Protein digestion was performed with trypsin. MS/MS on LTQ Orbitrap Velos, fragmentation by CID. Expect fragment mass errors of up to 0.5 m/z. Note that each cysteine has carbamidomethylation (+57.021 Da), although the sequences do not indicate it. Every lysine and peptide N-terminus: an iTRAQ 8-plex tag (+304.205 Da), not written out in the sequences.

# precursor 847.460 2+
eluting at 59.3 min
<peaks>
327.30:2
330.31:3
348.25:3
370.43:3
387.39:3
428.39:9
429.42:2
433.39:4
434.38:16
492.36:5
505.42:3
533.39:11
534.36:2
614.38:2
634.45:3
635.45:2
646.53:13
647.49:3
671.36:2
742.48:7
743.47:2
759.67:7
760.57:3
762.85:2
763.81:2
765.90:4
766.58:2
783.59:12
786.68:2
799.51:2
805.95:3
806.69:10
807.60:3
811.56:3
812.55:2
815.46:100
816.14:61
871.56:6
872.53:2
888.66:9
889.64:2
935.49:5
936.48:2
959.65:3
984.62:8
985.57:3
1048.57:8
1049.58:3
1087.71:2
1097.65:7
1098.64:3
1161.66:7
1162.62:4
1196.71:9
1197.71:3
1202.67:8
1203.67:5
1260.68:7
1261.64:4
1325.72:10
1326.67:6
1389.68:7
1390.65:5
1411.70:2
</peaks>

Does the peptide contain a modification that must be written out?
Affirmative: oxidation on M9.

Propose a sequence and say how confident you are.
EVLLEAQDM[Oxidation]AVR
Confidence: 99%
Alternatives: none

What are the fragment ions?
492.36 -> y4, 935.49 -> y8, 1048.57 -> y9 +L, 1161.66 -> y10 +L, 1260.68 -> y11 +V, 434.38 -> b1 +E, 533.39 -> b2 +V, 646.53 -> b3 +L, 759.67 -> b4 +L, 888.66 -> b5 +E, 959.65 -> b6 +A, 1087.71 -> b7 +Q, 1202.67 -> b8 +D, 327.30 -> y3-H2O, 505.42 -> a2, 534.36 -> b2 iso1, 647.49 -> b3 iso1, 760.57 -> b4 iso1, 889.64 -> b5 iso1, 936.48 -> y8 iso1, 1049.58 -> y9 iso1, 1162.62 -> y10 iso1, 1203.67 -> b8 iso1, 1261.64 -> y11 iso1

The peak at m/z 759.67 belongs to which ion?
The ion b4 accounts for m/z 759.67: the first 4 residues (EVLL), charge 1+.